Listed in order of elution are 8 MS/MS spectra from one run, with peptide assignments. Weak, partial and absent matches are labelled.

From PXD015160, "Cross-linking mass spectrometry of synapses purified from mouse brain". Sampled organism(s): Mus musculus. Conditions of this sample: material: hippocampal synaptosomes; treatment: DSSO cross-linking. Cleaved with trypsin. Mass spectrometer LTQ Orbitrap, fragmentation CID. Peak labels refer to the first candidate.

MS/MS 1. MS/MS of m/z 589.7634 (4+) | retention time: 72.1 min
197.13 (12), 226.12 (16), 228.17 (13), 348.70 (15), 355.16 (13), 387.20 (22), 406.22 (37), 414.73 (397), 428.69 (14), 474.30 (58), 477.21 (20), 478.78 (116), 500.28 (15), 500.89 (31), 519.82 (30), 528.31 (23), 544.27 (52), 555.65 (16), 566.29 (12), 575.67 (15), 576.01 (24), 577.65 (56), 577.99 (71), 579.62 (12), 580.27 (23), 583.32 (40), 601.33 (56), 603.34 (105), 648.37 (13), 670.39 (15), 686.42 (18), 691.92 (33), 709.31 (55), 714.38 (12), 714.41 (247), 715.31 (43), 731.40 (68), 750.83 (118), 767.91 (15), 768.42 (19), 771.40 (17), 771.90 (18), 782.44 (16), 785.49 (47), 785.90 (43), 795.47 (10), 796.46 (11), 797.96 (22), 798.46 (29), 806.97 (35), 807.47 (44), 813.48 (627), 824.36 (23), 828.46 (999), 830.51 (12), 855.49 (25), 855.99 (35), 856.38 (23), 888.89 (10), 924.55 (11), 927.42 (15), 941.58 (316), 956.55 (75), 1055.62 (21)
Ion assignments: none
Best hit: not identified
Observed mass: 2355.024 Da

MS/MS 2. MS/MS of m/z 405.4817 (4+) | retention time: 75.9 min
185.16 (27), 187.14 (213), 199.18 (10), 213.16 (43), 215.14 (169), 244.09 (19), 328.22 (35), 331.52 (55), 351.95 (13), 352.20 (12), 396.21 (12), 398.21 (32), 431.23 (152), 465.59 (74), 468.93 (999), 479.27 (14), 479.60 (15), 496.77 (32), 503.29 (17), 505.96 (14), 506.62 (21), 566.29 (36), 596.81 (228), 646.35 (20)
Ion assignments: y8^2 at 496.77 | y8^3 at 331.52 | y10^2 at 596.81 | y10^3 at 398.21 | y11^2 at 646.35 | y11^3 at 431.23 | y12^3 at 468.93 | y12^4 at 351.95 | y13^3 at 506.62 | b2 at 215.14 | b3 at 328.22 | a2 at 187.14 | internal IV-CO at 185.16 | internal IV at 213.16 | y12^4 13C at 352.20
Best hit: TLIVAEPHVLHAYR, probability 0.90
Modifications: none | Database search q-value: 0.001 | Source protein: Tubulin polyglutamylase TTLL7 (Ttll7, A4Q9F0) | Observed mass: 1617.898 Da

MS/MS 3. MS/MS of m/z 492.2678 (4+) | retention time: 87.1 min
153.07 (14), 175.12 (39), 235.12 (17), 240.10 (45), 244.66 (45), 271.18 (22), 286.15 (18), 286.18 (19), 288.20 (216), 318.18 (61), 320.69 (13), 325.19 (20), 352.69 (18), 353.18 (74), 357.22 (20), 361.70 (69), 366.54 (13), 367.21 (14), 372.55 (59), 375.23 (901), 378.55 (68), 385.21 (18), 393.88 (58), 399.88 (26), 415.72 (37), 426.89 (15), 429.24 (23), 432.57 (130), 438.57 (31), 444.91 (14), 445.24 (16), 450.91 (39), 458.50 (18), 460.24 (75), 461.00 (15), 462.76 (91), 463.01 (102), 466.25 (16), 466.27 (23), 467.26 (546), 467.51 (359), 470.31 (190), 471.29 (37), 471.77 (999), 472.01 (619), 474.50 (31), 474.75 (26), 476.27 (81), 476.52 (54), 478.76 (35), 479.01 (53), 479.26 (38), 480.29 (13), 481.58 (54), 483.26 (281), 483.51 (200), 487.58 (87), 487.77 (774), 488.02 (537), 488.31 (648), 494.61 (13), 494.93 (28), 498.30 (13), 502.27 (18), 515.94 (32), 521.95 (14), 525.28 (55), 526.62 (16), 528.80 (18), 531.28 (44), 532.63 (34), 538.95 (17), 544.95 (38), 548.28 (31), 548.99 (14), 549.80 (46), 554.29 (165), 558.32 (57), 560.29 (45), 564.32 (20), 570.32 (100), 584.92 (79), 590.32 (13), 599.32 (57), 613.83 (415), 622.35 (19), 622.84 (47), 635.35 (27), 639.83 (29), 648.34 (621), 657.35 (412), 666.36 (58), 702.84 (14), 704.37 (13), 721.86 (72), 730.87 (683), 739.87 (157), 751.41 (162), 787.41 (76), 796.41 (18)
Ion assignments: y1 at 175.12 | y2 at 288.20 | y3 at 375.23 | y4 at 488.31 | y4^2 at 244.66 | y5 at 635.35 | y5^2 at 318.18 | y6^2 at 361.70 | y10^2 at 599.32 | y10^3 at 399.88 | y12^3 at 494.93 | y13^3 at 532.63 | y14^3 at 570.32 | b5^2 at 320.69 | b6^2 at 385.21 | b8^2 at 502.27 | b10^2 at 622.84 | b11^2 at 666.36 | b12^2 at 739.87 | b13^2 at 796.41 | b13^3 at 531.28 | b14^3 at 560.29 | y2-NH3 at 271.18 | y3-H2O at 357.22 | y4-H2O at 470.31 | y4-NH3 at 471.29 | y5-CH4SO^2 at 286.18 | y6-H2O at 704.37 | y6-H2O^2 at 352.69 | y10-H2O^2 at 590.32 | b2-H2O at 240.10 | b3-H2O at 353.18 | b4-H2O at 466.27 | b6-H2O at 751.41 | b9-H2O^2 at 549.80 | b10-H2O^2 at 613.83 | b11-H2O^2 at 657.35 | b12-H2O^2 at 730.87 | b13-H2O^2 at 787.41 | precursor-CH4SO^4 at 476.27 | precursor-H2O^4 at 487.77 | internal PH at 235.12 | internal RE at 286.15 | precursor-CH4SO^4 13C at 476.52 | precursor-H2O^4 13C at 488.02
Best hit: EQLLREPHLQSM[Oxidation]LSLR, probability 0.99
Modifications: oxidation on M12 | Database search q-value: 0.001 | Source protein: Protein TANC2 (Tanc2, A2A690) | Observed mass: 1965.042 Da

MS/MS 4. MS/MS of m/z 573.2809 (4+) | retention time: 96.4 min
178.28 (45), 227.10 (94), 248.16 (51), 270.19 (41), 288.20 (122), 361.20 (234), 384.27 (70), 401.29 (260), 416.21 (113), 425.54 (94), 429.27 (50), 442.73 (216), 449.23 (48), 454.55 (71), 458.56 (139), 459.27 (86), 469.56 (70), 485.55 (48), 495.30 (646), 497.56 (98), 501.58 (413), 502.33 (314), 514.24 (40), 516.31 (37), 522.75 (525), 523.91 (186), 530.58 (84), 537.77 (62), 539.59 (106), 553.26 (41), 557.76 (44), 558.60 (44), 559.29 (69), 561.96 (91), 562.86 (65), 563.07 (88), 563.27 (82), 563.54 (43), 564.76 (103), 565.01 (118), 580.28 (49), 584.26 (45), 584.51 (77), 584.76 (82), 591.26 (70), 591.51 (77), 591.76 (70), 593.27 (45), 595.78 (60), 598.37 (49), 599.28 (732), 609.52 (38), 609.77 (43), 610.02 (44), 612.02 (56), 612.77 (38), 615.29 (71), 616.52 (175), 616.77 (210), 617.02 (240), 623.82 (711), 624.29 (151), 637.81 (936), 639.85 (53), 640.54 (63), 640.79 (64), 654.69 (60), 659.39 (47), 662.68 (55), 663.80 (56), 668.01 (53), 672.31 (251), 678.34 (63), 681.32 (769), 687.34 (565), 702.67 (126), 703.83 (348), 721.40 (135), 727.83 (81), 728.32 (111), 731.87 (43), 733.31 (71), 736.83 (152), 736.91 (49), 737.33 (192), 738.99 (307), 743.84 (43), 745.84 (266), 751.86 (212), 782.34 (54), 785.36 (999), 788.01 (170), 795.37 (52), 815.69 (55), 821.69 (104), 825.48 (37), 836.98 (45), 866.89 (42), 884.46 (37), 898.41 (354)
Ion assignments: y2 at 288.20 | y10^2 at 623.82 | y10^3 at 416.21 | y11^2 at 703.83 | y11^3 at 469.56 | y12^2 at 785.36 | y12^3 at 523.91 | y14^2 at 898.41 | y14^3 at 599.28 | b2 at 270.19 | b4 at 495.30 | b4^2 at 248.16 | b6 at 721.40 | b6^2 at 361.20 | b7 at 884.46 | b7^2 at 442.73 | b8^2 at 522.75 | b11^2 at 672.31 | b8-NH3^2 at 514.24 | b11-NH3^2 at 663.80
Best hit: RLPQPEYC[Carbamidomethyl]PDSLYHVM[Oxidation]LR, probability 0.90
Modifications: carbamidomethylation on C8 and oxidation on M16 | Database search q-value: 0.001 | Source protein: Macrophage-stimulating protein receptor (Mst1r, Q62190) | Observed mass: 2289.094 Da

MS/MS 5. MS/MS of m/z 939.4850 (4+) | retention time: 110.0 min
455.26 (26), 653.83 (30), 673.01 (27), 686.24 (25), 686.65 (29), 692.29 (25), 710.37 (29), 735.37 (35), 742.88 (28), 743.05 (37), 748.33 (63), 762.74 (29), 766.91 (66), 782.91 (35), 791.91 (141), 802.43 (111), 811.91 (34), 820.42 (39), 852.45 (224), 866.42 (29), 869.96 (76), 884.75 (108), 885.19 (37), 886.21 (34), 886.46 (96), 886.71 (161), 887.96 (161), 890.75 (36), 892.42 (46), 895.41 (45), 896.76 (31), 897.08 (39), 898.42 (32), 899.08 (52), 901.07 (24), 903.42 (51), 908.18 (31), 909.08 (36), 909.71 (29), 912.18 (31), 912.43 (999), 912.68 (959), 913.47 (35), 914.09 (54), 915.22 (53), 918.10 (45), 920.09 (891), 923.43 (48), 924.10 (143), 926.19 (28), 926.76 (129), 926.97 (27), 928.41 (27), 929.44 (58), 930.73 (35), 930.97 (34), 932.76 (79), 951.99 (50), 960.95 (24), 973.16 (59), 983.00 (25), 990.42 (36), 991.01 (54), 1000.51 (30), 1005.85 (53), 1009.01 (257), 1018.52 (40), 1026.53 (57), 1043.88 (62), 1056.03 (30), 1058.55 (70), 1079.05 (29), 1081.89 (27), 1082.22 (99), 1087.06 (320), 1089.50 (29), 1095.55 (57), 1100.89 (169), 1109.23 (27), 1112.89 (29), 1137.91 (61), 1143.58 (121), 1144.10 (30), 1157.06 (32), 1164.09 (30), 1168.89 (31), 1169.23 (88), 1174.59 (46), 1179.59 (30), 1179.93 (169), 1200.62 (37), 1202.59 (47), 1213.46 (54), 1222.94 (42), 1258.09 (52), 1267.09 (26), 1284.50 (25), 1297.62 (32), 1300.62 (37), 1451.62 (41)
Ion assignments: y16^2 at 852.45 | y17^2 at 887.96 | y18^2 at 951.99 | y19^2 at 1009.01 | y19^3 at 673.01 | y20^2 at 1058.55 | y21^2 at 1087.06 | y22^3 at 762.74 | y23^2 at 1200.62 | y29^3 at 1005.85 | y31^3 at 1081.89 | y32^3 at 1100.89 | y34^4 at 886.21 | b4 at 455.26 | b14^2 at 735.37 | b15^2 at 791.91 | b16^2 at 820.42 | b17^2 at 869.96 | b18^2 at 926.97 | b19^2 at 991.01 | b20^2 at 1026.53 | b32^3 at 1109.23 | b34^3 at 1179.93 | y19-NH3^2 at 1000.51 | b15-H2O^2 at 782.91 | b16-NH3^2 at 811.91 | y34^4 13C at 886.46 | y34^4 13C2 at 886.71 | y31^3 13C at 1082.22
Best hit: VNLQGDIVDRGSTNLGVNQAGFTLHSAVYAARPDAK, probability 0.90
Modifications: none | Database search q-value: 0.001 | Source protein: Alpha-adducin (Add1, Q9QYC0) | Observed mass: 3753.911 Da

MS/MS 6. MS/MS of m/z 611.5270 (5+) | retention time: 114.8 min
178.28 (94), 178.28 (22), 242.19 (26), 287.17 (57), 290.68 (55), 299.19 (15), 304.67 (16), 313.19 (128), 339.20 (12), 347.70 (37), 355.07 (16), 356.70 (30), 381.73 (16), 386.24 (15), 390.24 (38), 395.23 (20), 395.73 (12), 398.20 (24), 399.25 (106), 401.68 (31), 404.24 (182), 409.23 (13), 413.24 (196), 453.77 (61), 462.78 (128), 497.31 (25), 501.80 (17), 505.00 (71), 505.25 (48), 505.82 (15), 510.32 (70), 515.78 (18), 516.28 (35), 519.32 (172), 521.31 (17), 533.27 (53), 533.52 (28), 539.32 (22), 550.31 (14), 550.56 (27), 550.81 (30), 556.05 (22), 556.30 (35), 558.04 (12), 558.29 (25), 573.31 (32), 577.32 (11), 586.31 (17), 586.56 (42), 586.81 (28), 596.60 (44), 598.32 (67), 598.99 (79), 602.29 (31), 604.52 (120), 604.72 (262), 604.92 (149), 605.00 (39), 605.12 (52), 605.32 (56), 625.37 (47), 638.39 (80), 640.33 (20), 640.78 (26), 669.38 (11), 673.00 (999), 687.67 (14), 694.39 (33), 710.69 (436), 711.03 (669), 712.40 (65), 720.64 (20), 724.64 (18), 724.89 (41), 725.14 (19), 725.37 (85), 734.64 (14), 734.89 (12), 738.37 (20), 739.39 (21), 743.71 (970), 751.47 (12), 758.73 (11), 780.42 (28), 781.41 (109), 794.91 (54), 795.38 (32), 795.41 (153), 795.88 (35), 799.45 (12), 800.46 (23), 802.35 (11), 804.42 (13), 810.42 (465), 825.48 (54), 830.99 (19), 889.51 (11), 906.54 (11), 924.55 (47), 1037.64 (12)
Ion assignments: y7 at 802.35 | y7^2 at 401.68 | y11^2 at 640.78 | y18^3 at 673.00 | y19^3 at 710.69 | y20^3 at 743.71 | y21^3 at 781.41 | y22^3 at 810.42 | b3 at 287.17 | b5 at 497.31 | b6 at 625.37 | b6^2 at 313.19 | b7 at 712.40 | b7^2 at 356.70 | b8 at 825.48 | b8^2 at 413.24 | b9 at 924.55 | b9^2 at 462.78 | b10 at 1037.64 | b10^2 at 519.32 | b16^2 at 830.99 | b6-NH3^2 at 304.67 | b7-H2O at 694.39 | b7-H2O^2 at 347.70 | b8-H2O^2 at 404.24 | b9-H2O at 906.54 | b9-H2O^2 at 453.77 | b10-H2O^2 at 510.32 | internal PIQ at 339.20 | internal PIQSL at 539.32 | internal PIQSLV at 638.39 | y19^3 13C at 711.03
Best hit: TGKPIQSLVLPARGEIIYSLDGSDC[Carbamidomethyl]VHK, probability 0.90
Modifications: carbamidomethylation on C25 | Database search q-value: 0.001 | Source protein: NACHT and WD repeat domain-containing protein 2 (Nwd2, Q6P5U7) | Observed mass: 3052.599 Da

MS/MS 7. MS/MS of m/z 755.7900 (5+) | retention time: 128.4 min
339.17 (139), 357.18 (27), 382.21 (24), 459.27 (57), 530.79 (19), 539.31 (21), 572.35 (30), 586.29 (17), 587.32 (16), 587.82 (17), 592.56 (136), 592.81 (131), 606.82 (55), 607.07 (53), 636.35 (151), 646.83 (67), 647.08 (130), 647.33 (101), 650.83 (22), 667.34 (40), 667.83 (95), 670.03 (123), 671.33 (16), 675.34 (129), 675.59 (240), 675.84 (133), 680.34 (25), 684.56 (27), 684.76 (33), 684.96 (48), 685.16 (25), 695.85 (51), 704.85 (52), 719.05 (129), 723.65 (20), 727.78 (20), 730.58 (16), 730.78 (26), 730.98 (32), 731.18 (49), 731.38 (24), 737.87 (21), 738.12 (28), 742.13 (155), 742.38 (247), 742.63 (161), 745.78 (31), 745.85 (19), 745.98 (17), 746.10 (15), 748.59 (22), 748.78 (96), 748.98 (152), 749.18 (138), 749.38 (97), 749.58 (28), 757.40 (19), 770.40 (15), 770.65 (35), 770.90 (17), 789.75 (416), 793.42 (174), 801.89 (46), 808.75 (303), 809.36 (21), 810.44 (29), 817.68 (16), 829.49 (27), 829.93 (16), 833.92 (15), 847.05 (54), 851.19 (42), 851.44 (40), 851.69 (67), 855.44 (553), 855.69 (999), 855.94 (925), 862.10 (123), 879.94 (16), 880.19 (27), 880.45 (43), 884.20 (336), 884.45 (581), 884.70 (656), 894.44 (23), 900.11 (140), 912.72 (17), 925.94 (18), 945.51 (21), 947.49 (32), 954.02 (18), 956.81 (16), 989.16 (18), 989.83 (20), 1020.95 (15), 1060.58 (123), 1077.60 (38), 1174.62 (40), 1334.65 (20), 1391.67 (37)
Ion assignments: y18^2 at 954.02 | y18^3 at 636.35 | y19^3 at 670.03 | y20^3 at 719.05 | y21^3 at 757.40 | y22^3 at 789.75 | y23^3 at 808.75 | y24^3 at 862.10 | y25^3 at 900.11 | y27^3 at 956.81 | y28^3 at 989.16 | y32^5 at 684.56 | b3 at 357.18 | b7 at 810.44 | b10 at 1077.60 | b10^2 at 539.31 | b13^2 at 704.85 | y18-NH3^2 at 945.51 | b3-H2O at 339.17 | b6-NH3 at 680.34 | b7-NH3 at 793.42 | b9-NH3 at 947.49 | b10-NH3 at 1060.58 | b10-NH3^2 at 530.79 | b11-NH3 at 1174.62 | b11-H2O^2 at 587.32 | b11-NH3^2 at 587.82 | b12-NH3 at 1334.65 | b12-H2O^2 at 667.34 | b12-NH3^2 at 667.83 | b13-NH3 at 1391.67 | b13-H2O^2 at 695.85 | b15-H2O^2 at 801.89 | b17-H2O^2 at 925.94 | internal PGIN at 382.21 | y32^5 13C at 684.76 | y32^5 13C2 at 684.96 | y32^5 13C3 at 685.16
Best hit: QLDPSRLPGINC[Carbamidomethyl]GPDFTPSFANLGRPALSNRGPPR, probability 0.90
Modifications: carbamidomethylation on C12 | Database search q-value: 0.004 | Source protein: Eukaryotic translation initiation factor 4 gamma 1 (Eif4g1, Q6NZJ6) | Observed mass: 3773.914 Da

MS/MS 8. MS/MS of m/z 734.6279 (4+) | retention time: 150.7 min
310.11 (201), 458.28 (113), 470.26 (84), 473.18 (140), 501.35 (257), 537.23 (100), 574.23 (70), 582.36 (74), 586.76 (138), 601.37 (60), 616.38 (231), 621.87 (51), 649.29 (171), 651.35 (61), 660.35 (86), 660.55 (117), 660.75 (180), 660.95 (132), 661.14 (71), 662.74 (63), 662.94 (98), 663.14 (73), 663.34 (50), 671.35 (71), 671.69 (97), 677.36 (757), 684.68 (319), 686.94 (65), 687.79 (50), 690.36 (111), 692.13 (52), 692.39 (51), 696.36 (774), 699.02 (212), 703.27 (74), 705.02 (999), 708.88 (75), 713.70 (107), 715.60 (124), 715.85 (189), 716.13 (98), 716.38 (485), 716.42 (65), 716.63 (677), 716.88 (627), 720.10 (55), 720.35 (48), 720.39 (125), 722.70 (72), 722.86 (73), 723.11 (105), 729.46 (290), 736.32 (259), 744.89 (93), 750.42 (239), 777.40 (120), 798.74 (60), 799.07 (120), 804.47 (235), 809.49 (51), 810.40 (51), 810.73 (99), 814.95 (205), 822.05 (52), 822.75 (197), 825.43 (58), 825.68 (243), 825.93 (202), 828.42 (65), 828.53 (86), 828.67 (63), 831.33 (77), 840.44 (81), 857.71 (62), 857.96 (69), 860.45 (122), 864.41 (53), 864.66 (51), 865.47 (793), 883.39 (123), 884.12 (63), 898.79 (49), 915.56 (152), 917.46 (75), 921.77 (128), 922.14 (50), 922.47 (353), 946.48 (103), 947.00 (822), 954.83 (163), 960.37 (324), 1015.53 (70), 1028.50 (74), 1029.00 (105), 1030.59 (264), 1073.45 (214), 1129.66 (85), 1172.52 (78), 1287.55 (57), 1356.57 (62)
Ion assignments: none
Best hit: no reliable match
Observed mass: 2934.482 Da